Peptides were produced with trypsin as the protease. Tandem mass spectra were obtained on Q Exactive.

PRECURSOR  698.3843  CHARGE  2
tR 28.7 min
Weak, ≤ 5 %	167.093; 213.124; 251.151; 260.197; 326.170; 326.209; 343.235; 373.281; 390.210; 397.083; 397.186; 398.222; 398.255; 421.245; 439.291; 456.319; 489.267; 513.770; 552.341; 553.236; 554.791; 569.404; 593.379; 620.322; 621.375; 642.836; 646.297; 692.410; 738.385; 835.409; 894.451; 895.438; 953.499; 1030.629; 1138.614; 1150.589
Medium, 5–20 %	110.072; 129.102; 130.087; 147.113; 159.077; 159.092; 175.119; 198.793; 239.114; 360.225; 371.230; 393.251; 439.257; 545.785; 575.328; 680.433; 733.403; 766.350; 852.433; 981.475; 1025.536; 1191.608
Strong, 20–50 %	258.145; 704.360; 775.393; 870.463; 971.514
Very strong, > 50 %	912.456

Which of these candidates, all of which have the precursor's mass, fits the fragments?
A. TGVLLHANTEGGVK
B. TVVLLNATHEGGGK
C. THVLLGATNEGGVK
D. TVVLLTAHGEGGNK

Result: A, TGVLLHANTEGGVK.

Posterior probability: 0.99
Fragment matches: 147.113 [y1], 360.225 [y4], 489.267 [y5], 704.360 [y7], 775.393 [y8], 912.456 [y9], 1025.536 [y10], 1138.614 [y11], 159.077 [b2], 258.145 [b3], 371.230 [b4], 621.375 [b6], 692.410 [b7], 1150.589 [b12], 129.102 [y1-H2O], 130.087 [y1-NH3], 894.451 [y9-H2O], 895.438 [y9-NH3], 343.235 [a4], 593.379 [a6], 251.151 [int LH], 110.072 [H immonium]
Probable co-eluting peptide: ADTHTHLNLSMR (2+), giving 175.119 [y1], 620.322 [y5], 733.403 [y6], 870.463 [y7], 971.514 [y8]